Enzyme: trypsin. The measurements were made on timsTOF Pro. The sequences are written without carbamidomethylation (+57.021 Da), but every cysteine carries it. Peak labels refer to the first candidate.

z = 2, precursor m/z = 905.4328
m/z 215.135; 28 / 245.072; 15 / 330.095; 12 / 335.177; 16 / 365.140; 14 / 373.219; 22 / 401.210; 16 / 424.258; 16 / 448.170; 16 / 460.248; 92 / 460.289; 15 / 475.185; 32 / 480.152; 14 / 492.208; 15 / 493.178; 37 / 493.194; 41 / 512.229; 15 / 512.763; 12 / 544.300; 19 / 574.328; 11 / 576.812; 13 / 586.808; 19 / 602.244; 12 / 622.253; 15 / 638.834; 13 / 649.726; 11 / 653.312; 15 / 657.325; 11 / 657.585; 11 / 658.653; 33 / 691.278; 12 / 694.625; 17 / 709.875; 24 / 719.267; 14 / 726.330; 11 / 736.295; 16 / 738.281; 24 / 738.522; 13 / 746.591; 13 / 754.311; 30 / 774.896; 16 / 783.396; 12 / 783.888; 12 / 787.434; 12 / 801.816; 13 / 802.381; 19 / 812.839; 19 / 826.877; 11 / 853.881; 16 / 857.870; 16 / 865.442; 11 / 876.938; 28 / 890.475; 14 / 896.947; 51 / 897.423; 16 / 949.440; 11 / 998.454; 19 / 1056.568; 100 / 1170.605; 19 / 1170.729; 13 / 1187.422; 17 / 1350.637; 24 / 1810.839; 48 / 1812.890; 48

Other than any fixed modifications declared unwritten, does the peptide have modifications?
Yes. Mods: deamidation on Q2.

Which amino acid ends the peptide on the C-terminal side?
Arginine, symbol R.

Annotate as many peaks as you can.
| m/z | ion |
|---|---|
| 245.07 | b2 |
| 373.22 | y3 |
| 460.25 | y4 |
| 475.19 | b4-H2O |
| 493.19 | b4 |
| 576.81 | y11-H2O²⁺ |
| 622.25 | b5-H2O |
| 709.88 | y13²⁺ |
| 736.30 | b6-H2O |
| 754.31 | b6 |
| 774.90 | y14-NH3²⁺ |
| 783.40 | y14²⁺ |
| 787.43 | y7 |
| 1056.57 | y10 |
| 1170.61 | y11 |
| 1350.64 | b12 |

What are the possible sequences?
#1 DQ[Deamidated]FTFNPATDVISPTR (confidence 0.98)

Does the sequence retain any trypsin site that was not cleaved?
No missed sites.

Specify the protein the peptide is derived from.
OAR protein (CCNA_00974, A0A0H3C6X0), residues 380 to 395.

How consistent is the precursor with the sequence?
The m/z calculates to 905.4363, so the error is -3.9 ppm.

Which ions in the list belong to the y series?
y3, y4, y7, y10, y11, y13 and y14.